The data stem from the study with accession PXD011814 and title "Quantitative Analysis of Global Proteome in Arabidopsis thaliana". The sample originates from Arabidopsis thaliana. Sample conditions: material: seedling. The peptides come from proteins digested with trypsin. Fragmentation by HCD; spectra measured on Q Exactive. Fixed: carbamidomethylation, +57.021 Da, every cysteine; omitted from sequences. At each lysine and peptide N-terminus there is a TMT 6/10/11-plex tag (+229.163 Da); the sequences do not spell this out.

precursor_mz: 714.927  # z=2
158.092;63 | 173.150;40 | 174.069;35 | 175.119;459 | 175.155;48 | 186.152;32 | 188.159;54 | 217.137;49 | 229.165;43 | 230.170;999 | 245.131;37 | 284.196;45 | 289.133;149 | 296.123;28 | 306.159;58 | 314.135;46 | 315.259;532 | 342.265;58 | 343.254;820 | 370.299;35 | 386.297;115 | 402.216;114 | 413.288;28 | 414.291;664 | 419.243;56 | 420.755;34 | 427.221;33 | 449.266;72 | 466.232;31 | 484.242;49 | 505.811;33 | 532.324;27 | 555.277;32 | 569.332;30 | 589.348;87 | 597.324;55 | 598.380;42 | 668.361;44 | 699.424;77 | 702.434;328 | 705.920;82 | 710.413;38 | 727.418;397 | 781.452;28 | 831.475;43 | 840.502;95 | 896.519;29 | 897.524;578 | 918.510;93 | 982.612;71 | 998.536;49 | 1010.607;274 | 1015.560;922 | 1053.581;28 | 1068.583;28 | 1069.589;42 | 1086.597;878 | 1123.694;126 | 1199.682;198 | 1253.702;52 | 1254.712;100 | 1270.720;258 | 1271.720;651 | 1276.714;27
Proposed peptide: IAPSELGILMR
How sure: 0.99
Elemental formula: C61[13C]4H114N15[15N]O17S
Observed mass: 1427.839 Da
What each peak is:
* 175.119 = y1
* 306.159 = y2
* 419.243 = y3
* 532.324 = y4
* 589.348 = y5
* 702.434 = y6
* 831.475 = y7
* 918.510 = y8
* 1015.560 = y9
* 1086.597 = y10
* 343.254 = b1
* 414.291 = b2
* 598.380 = b4
* 727.418 = b5
* 840.502 = b6
* 897.524 = b7
* 1010.607 = b8
* 1123.694 = b9
* 158.092 = y1-NH3
* 289.133 = y2-NH3
* 402.216 = y3-NH3
* 998.536 = y9-NH3
* 1068.583 = y10-H2O
* 315.259 = a1
* 386.297 = a2
* 699.424 = a5
* 982.612 = a8
* 705.920 = parent-H2O++
* 217.137 = int(LM-CO)
* 245.131 = int(LM)
* 284.196 = int(LGI)
* 296.123 = int(PSE-H2O)
* 314.135 = int(PSE)
* 427.221 = int(PSEL)
* 484.242 = int(PSELG)
* 597.324 = int(PSELGI)
* 230.170 = intact tag